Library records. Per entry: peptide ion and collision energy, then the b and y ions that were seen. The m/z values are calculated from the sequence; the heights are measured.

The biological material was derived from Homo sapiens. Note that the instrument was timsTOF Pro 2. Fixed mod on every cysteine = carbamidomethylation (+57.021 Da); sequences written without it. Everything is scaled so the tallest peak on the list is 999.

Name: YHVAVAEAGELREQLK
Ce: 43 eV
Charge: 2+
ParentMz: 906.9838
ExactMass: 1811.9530
ms2:
  301.130: 599  # b2
  400.198: 745  # b3
  471.235: 944  # b4
  570.303: 999  # b5
  641.341: 772  # b6
  841.420: 227  # b8
  898.442: 999  # b9
  972.547: 527  # y8
  1043.584: 681  # y9
  1172.627: 418  # y10
  1243.664: 436  # y11
  1413.770: 844  # y13
  1512.838: 590  # y14

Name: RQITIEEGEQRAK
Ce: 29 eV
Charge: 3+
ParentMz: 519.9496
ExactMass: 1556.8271
ms2:
  285.167: 570  # b2
  344.690: 843  # y6 2+
  398.251: 811  # b3
  409.212: 575  # y7 2+
  435.738: 42  # b7 2+
  473.733: 707  # y8 2+
  499.299: 679  # b4
  502.310: 533  # y4
  530.275: 716  # y9 2+
  612.383: 862  # b5
  631.352: 999  # y5
  670.849: 740  # b11 2+
  688.374: 509  # y6
  706.368: 122  # b12 2+
  741.425: 679  # b6
  817.416: 339  # y7
  870.468: 575  # b7
  927.489: 471  # b8
  946.459: 961  # y8
  1056.532: 245  # b9

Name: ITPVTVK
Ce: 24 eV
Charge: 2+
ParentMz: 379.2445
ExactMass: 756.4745
ms2:
  215.139: 198  # b2
  246.181: 250  # y2
  347.229: 310  # y3
  446.297: 220  # y4
  543.350: 999  # y5
  644.398: 345  # y6

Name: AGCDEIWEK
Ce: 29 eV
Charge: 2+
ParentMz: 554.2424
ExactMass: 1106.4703
ms2:
  289.096: 675  # b3
  404.123: 846  # b4
  462.235: 554  # y3
  533.166: 999  # b5
  575.319: 445  # y4
  646.250: 375  # b6
  704.361: 522  # y5
  819.388: 732  # y6
  961.372: 274  # b8
  979.419: 439  # y7
  1036.440: 643  # y8

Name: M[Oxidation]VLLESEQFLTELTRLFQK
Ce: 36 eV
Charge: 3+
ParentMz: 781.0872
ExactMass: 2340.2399
ms2:
  247.111: 594  # b2
  268.166: 434  # y4 2+
  360.195: 999  # b3
  422.240: 471  # y3
  473.279: 483  # b4
  535.324: 442  # y4
  602.322: 413  # b5
  698.403: 438  # y11 2+
  826.954: 520  # y13 2+
  870.470: 872  # y14 2+
  905.557: 344  # y7
  934.991: 544  # y15 2+
  991.533: 790  # y16 2+
  1048.075: 799  # y17 2+
  1097.609: 377  # y18 2+
  1135.647: 188  # y9
  1248.731: 41  # y10

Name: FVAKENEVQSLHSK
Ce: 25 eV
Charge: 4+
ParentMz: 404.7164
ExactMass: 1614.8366
ms2:
  371.204: 541  # y3
  484.288: 721  # y4
  571.320: 458  # y5
  585.791: 971  # y10 2+
  649.839: 562  # y11 2+
  685.357: 631  # y12 2+
  689.362: 437  # b6
  699.378: 721  # y6
  798.447: 284  # y7
  818.404: 999  # b7
  927.489: 583  # y8
  1170.575: 486  # y10

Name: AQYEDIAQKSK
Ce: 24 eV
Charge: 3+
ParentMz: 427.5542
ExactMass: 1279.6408
ms2:
  200.103: 127  # b2
  337.713: 265  # y6 2+
  362.240: 133  # y3
  395.227: 257  # y7 2+
  459.748: 310  # y8 2+
  490.298: 121  # y4
  492.209: 177  # b4
  541.280: 623  # y9 2+
  561.336: 999  # y5
  605.309: 209  # y10 2+
  607.236: 279  # b5
  674.420: 320  # y6
  720.320: 80  # b6
  789.446: 730  # y7
  791.357: 179  # b7
  918.489: 201  # y8
  1081.552: 70  # y9

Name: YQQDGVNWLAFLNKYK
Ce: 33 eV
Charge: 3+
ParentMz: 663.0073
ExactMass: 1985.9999
ms2:
  292.129: 210  # b2
  310.176: 154  # y2
  420.188: 147  # b3
  438.271: 136  # y3
  442.255: 186  # y7 2+
  535.215: 141  # b4
  552.314: 219  # y4
  591.837: 205  # y9 2+
  648.859: 152  # y10 2+
  665.398: 73  # y5
  691.305: 116  # b6
  698.393: 138  # y11 2+
  726.904: 184  # y12 2+
  784.417: 189  # y13 2+
  805.348: 162  # b7
  812.466: 300  # y6
  839.423: 91  # b14 2+
  848.446: 999  # y14 2+
  883.504: 244  # y7
  912.476: 194  # y15 2+
  991.427: 106  # b8
  996.588: 40  # y8
  1104.511: 101  # b9
  1175.548: 98  # b10
  1182.667: 76  # y9
  1296.710: 177  # y10
  1452.800: 106  # y12

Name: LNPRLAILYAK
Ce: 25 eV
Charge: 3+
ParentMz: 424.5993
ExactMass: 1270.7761
ms2:
  381.213: 162  # y3
  481.288: 108  # b4
  494.297: 196  # y4
  522.832: 999  # y9 2+
  579.853: 339  # y10 2+
  607.381: 95  # y5
  665.409: 118  # b6
  678.419: 81  # y6
  778.493: 141  # b7
  791.503: 89  # y7
  1054.641: 49  # b9

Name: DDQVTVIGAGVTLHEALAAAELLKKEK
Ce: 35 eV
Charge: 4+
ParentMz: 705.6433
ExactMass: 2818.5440
ms2:
  231.061: 270  # b2
  359.120: 999  # b3
  404.250: 280  # y3
  458.188: 686  # b4
  515.319: 377  # y9 2+
  532.345: 187  # y4
  550.837: 471  # y10 2+
  559.236: 298  # b5
  607.379: 532  # y11 2+
  645.429: 172  # y5
  658.304: 284  # b6
  703.867: 341  # b14 2+
  707.419: 377  # y13 2+
  758.513: 374  # y6
  771.388: 288  # b7
  775.949: 352  # y14 2+
  828.410: 219  # b8
  832.491: 327  # y15 2+
  860.449: 140  # b17 2+
  883.015: 338  # y16 2+
  887.556: 302  # y7
  932.549: 345  # y17 2+
  956.468: 374  # b10
  958.593: 334  # y8
  961.060: 205  # y18 2+
  996.578: 410  # y19 2+
  1025.089: 819  # y20 2+
  1029.630: 237  # y9
  1081.631: 554  # y21 2+
  1100.667: 144  # y10
  1131.165: 144  # y22 2+
  1213.751: 237  # y11

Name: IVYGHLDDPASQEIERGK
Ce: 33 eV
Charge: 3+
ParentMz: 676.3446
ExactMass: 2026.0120
ms2:
  213.160: 274  # b2
  360.235: 164  # y3
  376.223: 129  # b3
  430.235: 285  # y7 2+
  433.245: 279  # b4
  457.224: 290  # b8 2+
  473.751: 532  # y8 2+
  489.278: 185  # y4
  505.751: 449  # b9 2+
  541.269: 320  # b10 2+
  557.796: 945  # y10 2+
  570.303: 188  # b5
  602.362: 508  # y5
  615.310: 236  # y11 2+
  648.815: 263  # b12 2+
  672.823: 561  # y12 2+
  683.388: 177  # b6
  713.336: 258  # b13 2+
  729.365: 306  # y13 2+
  731.405: 524  # y6
  797.895: 303  # y14 2+
  798.414: 349  # b7
  826.405: 400  # y15 2+
  859.463: 999  # y7
  907.937: 752  # y16 2+
  912.450: 220  # b16 2+
  913.441: 827  # b8
  940.961: 172  # b17 2+
  946.495: 470  # y8
  957.471: 148  # y17 2+
  1010.494: 309  # b9
  1017.532: 134  # y9
  1081.531: 322  # b10
  1114.585: 349  # y10
  1168.563: 164  # b11
  1229.612: 247  # y11
  1425.664: 72  # b13

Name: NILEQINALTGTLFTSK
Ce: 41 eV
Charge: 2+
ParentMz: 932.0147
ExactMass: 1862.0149
ms2:
  335.193: 726  # y3
  341.218: 641  # b3
  470.261: 759  # b4
  482.261: 561  # y4
  595.345: 454  # y5
  598.320: 646  # b5
  696.393: 577  # y6
  711.404: 711  # b6
  753.414: 903  # y7
  825.446: 267  # b7
  854.462: 705  # y8
  896.484: 999  # b8
  967.546: 465  # y9
  1009.568: 347  # b9
  1038.583: 513  # y10
  1110.615: 272  # b10
  1152.626: 406  # y11
  1167.637: 305  # b11
  1265.710: 417  # y12
  1268.684: 353  # b12
  1393.769: 176  # y13
  1522.811: 64  # y14
  1528.837: 187  # b14
  1635.895: 198  # y15

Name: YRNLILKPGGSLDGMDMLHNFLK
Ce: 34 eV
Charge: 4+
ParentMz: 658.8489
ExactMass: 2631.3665
ms2:
  260.197: 144  # y2
  329.687: 491  # y5 2+
  451.285: 469  # b7 2+
  451.749: 428  # y7 2+
  521.308: 140  # y4
  547.299: 185  # b4
  574.783: 345  # y9 2+
  656.890: 421  # b12 2+
  658.367: 271  # y5
  660.383: 329  # b5
  714.404: 29  # b13 2+
  742.915: 367  # b14 2+
  771.451: 402  # y6
  773.467: 999  # b6
  789.376: 259  # y14 2+
  865.948: 290  # b16 2+
  866.413: 249  # y16 2+
  901.562: 444  # b7
  931.469: 358  # b17 2+
  1017.519: 306  # y8
  1148.559: 153  # y9
  1205.581: 160  # y10
  1312.774: 144  # b12
  1634.766: 131  # y15